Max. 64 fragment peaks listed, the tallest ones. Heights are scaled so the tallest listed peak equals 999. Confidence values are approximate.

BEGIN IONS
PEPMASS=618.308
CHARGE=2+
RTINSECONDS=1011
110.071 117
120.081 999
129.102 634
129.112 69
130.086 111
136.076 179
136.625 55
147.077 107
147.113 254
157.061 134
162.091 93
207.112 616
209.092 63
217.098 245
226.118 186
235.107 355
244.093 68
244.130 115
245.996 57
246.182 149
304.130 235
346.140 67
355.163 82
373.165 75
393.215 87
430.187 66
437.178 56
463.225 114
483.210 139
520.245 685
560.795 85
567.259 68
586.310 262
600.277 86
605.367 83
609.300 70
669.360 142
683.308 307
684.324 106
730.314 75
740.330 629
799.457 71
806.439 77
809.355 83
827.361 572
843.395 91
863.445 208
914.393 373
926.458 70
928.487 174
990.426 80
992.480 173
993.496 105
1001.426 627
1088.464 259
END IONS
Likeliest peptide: DKEGHYIM[Oxidation]VK
Chance of being right: 99%
Could also be: n/a
Modifications: oxidation on M8; Explained intensity: 33%; Cleavages seen: 9 of 9; Source protein: LINE-1 retrotransposable element ORF2 protein (O00370); Protein positions: 92-101; Measured neutral mass: 1234.601 Da; Stretches of unproven order: none
Assignments: y1 at 147.113, y2 at 246.182, y3 at 393.215, y5 at 669.360, y6 at 806.439, y7 at 863.445, y8 at 992.480, y9^2+ at 560.795, b2 at 244.130, b3 at 373.165, b4 at 430.187, b5 at 567.259, b6 at 730.314, b7 at 843.395, b8 at 990.426, y1-18 at 129.102, y1-17 at 130.086, y5-64 at 605.367, y8-64 at 928.487, b2-18 at 226.118, b3-18 at 355.163, prec-64^2+ at 586.310, prec-18^2+ at 609.300, immonium H at 110.071, immonium Y at 136.076
Apparently also in the isolation window: FSSSSGYGGGSSR, 2+, precursor 618.27. Ions: b2 at 235.107, y5 at 463.225, y6 at 520.245, y7 at 683.308, y8 at 740.330, y9 at 827.361, y10 at 914.393, y11 at 1001.426, y12 at 1088.464

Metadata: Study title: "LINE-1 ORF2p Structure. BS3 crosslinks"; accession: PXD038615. The biological source of the sample is Homo sapiens. Sample conditions: material: purified full-length ORF2p protein; treatment: BS3 cross-linker. Digestion protease: trypsin. Mass spectrometer Orbitrap Exploris 480, fragmentation HCD.